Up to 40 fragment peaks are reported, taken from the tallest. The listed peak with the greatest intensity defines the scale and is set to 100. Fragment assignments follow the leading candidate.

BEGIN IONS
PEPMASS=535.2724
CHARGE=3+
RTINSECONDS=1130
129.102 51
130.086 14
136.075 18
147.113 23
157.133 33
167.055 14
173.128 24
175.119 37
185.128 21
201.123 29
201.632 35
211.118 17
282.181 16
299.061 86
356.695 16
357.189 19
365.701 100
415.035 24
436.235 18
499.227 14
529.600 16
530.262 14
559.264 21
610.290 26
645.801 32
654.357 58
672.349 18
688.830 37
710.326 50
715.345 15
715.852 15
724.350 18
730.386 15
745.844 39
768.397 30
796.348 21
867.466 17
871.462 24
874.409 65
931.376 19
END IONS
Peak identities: 175.119 = y1, 201.632 = y3++, 211.118 = b2-NH3, 356.695 = y6-H2O++, 357.189 = y6-NH3++, 365.701 = y6++, 559.264 = b5, 672.349 = b6, 688.830 = y12++, 715.345 = b13++, 715.852 = b13++ 13C, 874.409 = b8
First choice: ARAEMLSDQAEARR (0.90)
Mods: none; Calculated mass: 1602.7896 Da; Mass error: +3.6 ppm; Matched intensity: 34%; Backbone bonds with an ion: 6 of 13; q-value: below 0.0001; From protein: Ribosomal protein L19 (100122206, A0A7M7QWL6); Location: 150-163; Measured neutral mass: 1602.795 Da; Residues the ladder does not order: A1-R2, A3-M5, S7-D8, Q9-E11, A12-R13

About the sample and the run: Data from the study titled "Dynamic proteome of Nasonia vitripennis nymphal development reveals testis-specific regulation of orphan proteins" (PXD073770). The biological source of the sample is Nasonia vitripennis. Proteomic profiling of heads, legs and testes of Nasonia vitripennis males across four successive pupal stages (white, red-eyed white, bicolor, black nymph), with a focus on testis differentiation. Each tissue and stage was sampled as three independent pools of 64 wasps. The digest was prepared with trypsin. The instrument in this experiment was Q Exactive HF.